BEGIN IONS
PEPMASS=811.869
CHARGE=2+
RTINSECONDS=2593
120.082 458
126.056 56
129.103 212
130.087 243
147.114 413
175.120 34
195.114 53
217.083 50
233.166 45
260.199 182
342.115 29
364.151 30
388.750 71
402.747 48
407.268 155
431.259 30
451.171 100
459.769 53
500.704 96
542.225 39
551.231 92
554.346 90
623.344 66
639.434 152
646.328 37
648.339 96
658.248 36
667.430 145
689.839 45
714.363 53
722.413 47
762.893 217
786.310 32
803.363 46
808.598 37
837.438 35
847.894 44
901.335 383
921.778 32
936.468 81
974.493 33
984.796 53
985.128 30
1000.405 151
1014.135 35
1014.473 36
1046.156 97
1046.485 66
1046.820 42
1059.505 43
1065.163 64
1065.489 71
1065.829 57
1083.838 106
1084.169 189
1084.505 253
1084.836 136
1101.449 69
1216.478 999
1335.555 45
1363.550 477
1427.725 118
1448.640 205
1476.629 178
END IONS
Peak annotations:
* 120.082 = F immonium
* 129.103 = y_1-H2O
* 130.087 = y_1-NH3
* 147.114 = y_1
* 217.083 = TD internal
* 260.199 = y_2
* 342.115 = b_3
* 364.151 = TDF internal
* 407.268 = y_3
* 451.171 = b_7++
* 500.704 = b_8++
* 542.225 = b_9-H2O++
* 551.231 = b_9++
* 623.344 = y_5
* 658.248 = b_5
* 722.413 = y_6
* 786.310 = b_6
* 803.363 = p-NH3++
* 837.438 = y_7
* 901.335 = b_7
* 1000.405 = b_8
* 1101.449 = b_9
* 1216.478 = b_10
* 1335.555 = a_11
* 1363.550 = b_11
* 1448.640 = a_12
* 1476.629 = b_12
Rank 1: C(+39.99)PTC(+57.02)RQDVTDFIK (70%)
Observed mass: 1621.723 Da

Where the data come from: The protease here was trypsin. The mass spectrometer used was Orbitrap Exploris 480, with HCD as the fragmentation method.